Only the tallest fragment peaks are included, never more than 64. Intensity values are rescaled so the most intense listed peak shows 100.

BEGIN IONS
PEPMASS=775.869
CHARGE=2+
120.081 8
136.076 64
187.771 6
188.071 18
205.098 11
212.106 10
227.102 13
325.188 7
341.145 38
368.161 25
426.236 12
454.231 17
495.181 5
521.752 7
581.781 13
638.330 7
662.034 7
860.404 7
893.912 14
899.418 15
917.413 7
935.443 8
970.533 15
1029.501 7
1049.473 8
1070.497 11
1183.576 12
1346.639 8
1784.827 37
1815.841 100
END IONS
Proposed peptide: FGLPEFFTPFYW [0.90]
Chemical formula: C83H99N13O17; Monoisotopic mass: 1549.7282 Da; Bonds covered: 4 of 11; Species: Homo sapiens; Measured neutral mass: 1549.723 Da; Order taken from the database: F1-G2, L3-F6, F7-F10
What each peak is: 136.08 is imm(Y), 368.16 is y2, 1183.58 is b10, 205.10 is b2, 120.08 is imm(F), 1346.64 is b11, 860.40 is y6

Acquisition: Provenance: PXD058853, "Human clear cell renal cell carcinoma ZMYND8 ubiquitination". Sampled organism(s): Homo sapiens. Conditions of this sample: strain: HEK293T; material: cell lysate immunoprecipitate; genotype: overexpression of tagged ZMYND8, ubiquitin and SPOP. Protease: trypsin. Measured on LTQ Orbitrap Elite. Note that fragments of known charge are reported as if singly charged.